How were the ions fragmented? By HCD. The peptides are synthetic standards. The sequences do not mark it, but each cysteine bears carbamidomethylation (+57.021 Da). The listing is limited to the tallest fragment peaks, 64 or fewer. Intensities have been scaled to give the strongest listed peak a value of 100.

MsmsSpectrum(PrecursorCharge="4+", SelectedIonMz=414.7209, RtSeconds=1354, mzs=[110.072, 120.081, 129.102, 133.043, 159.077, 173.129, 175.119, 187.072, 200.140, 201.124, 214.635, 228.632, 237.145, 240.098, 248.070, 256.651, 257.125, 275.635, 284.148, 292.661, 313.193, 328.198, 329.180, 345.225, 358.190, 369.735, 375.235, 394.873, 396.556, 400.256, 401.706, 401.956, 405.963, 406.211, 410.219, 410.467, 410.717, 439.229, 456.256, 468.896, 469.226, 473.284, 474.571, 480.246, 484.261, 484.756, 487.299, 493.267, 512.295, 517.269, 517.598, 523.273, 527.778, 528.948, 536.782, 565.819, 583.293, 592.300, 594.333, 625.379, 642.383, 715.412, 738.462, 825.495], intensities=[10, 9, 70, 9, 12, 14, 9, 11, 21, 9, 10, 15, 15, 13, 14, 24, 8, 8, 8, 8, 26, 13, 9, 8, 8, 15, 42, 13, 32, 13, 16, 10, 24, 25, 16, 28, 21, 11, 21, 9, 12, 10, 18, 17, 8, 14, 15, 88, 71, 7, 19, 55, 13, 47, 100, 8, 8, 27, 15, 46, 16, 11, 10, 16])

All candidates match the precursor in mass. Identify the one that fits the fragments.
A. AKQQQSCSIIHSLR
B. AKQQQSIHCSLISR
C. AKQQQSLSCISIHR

A, which is AKQQQSCSIIHSLR. Matched b and y fragment ions: 19 for A, 12 for B and 15 for C.

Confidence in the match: 99%
Fragment assignments:
y1	175.119
y3	375.235
y4	512.295
y4++	256.651
y5	625.379
y5++	313.193
y6	738.462
y6++	369.735
y7	825.495
y8++	493.267
y8+++	329.180
y9++	536.782
y9+++	358.190
y13+++	528.948
b2	200.140
b3	328.198
b4	456.256
b4++	228.632
b5++	292.661
y8-H2O++	484.261
y8-NH3++	484.756
y9-H2O++	527.778
y10-NH3++	592.300
b4-NH3	439.229
b5-NH3++	284.148
parent-H2O++++	410.219
parent-NH3++++	410.467
internal SI-CO	173.129
internal SI	201.124
internal SC	248.070
internal QQ	257.125
imm. H	110.072
imm. C(cam)	133.043
parent-NH3++++ isotope	410.717